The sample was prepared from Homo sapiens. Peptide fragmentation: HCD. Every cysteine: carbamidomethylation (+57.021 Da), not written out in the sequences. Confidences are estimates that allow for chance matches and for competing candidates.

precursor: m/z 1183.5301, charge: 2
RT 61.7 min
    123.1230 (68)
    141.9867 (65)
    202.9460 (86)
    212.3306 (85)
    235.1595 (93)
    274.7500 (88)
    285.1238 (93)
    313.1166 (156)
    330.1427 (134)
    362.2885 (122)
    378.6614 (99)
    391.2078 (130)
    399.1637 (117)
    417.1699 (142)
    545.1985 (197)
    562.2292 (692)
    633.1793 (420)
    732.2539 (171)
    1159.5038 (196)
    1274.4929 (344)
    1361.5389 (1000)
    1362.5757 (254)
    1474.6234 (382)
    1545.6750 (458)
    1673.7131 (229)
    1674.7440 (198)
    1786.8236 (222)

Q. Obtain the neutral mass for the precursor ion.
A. Applying (m/z − 1.00728) × 2 yields 2365.046 Da.

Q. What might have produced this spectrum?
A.
- NSQSYIQAISDLNSLVFCCM(ox)	confident

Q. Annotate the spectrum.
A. 633.1793 = y4, 732.2539 = y5, 1159.5038 = y9, 1361.5389 = y11, 1474.6234 = y12, 1545.6750 = y13, 1673.7131 = y14, 1786.8236 = y15, 330.1427 = b3, 417.1699 = b4, 313.1166 = b3-NH3, 399.1637 = b4-H2O, 562.2292 = b5-H2O

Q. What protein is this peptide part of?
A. Cytochrome P450 4A22 (CYP4A22, Q5TCH4), residues 213 to 232.

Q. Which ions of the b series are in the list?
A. b3 and b4.

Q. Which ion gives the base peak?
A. m/z 1361.5389 is assigned as y11, that is, the last 11 residues (SDLNSLVFCCM), charge 1+.